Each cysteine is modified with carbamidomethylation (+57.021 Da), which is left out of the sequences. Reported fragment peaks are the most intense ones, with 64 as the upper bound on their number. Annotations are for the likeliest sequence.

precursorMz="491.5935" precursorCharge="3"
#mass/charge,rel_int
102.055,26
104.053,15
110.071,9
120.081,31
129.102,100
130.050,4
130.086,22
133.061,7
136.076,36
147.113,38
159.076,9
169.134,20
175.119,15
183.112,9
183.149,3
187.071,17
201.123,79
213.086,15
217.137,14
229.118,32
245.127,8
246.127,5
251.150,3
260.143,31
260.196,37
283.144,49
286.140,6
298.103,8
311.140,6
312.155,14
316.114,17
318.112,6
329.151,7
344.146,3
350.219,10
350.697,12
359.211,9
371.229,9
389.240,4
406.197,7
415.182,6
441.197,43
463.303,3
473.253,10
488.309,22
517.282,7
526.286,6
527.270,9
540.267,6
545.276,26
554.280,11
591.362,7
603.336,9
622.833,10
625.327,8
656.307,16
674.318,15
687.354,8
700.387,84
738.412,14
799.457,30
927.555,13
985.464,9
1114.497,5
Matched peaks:
147.11 y1 +K
260.20 y2 +I
389.24 y3 +E
488.31 y4 +V
603.34 y5 +D
700.39 y6 +P
350.70 y6++
799.46 y7 +V
927.56 y8 +K
622.83 y11++ +GEM
687.35 y12++ +E
229.12 b2 +VE
286.14 b3 +G
415.18 b4 +E
674.32 b6 +MK
985.46 b9 +VPD
129.10 y1-H2O
130.09 y1-NH3
371.23 y3-H2O
656.31 b6-H2O
329.15 b6-NH3++
201.12 a2
159.08 int. EG-CO
187.07 int. EG
213.09 int. PD
260.14 int. MK
298.10 int. EGE-H2O
312.16 int. VPD
316.11 int. EGE
318.11 int. GEM
344.15 int. DVE
359.21 int. MKV
441.20 int. PDVE
554.28 int. PDVEI
102.06 imm. E
104.05 imm. M
Best match: VEGEMKVPDVEIK
Reliability: high
Formula: C64H109N15O22S
Theoretical neutral mass: 1471.7592 Da
Explained intensity: 70%

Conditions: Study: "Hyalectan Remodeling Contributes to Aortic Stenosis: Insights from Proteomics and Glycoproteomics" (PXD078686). Sample from Homo sapiens. Protease used: trypsin. Fragmentation was carried out by HCD, with Q Exactive HF as the instrument.